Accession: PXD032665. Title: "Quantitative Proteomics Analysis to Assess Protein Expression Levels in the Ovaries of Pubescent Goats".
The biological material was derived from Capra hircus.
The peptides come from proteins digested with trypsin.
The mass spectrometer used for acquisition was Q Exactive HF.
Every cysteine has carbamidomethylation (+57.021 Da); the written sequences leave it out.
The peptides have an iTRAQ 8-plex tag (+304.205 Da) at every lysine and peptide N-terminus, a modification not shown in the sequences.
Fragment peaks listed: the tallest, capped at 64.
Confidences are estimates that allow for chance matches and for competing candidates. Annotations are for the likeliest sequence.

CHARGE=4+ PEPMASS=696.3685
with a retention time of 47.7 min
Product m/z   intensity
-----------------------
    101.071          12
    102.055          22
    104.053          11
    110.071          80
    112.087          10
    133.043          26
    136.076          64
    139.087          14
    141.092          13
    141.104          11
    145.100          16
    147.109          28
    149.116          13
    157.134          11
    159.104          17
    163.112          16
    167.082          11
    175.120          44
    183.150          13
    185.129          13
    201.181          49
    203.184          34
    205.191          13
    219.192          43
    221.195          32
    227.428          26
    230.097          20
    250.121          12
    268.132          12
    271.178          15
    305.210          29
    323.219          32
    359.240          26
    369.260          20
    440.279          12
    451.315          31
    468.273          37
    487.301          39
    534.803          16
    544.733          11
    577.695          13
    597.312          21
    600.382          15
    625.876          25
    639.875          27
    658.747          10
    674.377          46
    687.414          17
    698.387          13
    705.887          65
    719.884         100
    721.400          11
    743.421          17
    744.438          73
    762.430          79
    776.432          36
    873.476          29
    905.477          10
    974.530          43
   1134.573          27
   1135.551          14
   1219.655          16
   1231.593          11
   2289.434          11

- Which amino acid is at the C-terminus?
  R, arginine.

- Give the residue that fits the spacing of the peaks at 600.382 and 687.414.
  They sit 87.032 apart, and that matches serine (S) (residue mass 87.032).

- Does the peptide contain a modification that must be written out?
  No reportable modification.

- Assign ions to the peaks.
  {"175.120": "y1 +R", "359.240": "y3 +AL", "487.301": "y4 +Q", "600.382": "y5 +I", "687.414": "y6 +S", "744.438": "y7 +G", "873.476": "y8 +E", "974.530": "y9 +T", "1134.573": "y10 +C", "1231.593": "y11 +P", "468.273": "b1 +Y", "597.312": "b2 +E", "534.803": "b6^2", "639.875": "b8^2 +PI", "719.884": "b9^2 +C", "776.432": "b10^2 +L", "271.178": "y2-NH3", "440.279": "a1", "101.071": "imm. Q", "102.055": "imm. E", "112.087": "imm. R-NH3", "133.043": "imm. C(cam)", "136.076": "imm. Y"}

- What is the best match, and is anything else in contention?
  YETTIRPICLPCTEGSIQALR
Posterior probability: 0.99

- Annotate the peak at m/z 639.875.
  Assignment for m/z 639.875: b8^2, i.e. the first 8 residues (YETTIRPI), charge 2+.

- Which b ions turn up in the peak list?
  b1, b2, b6, b8, b9 and b10.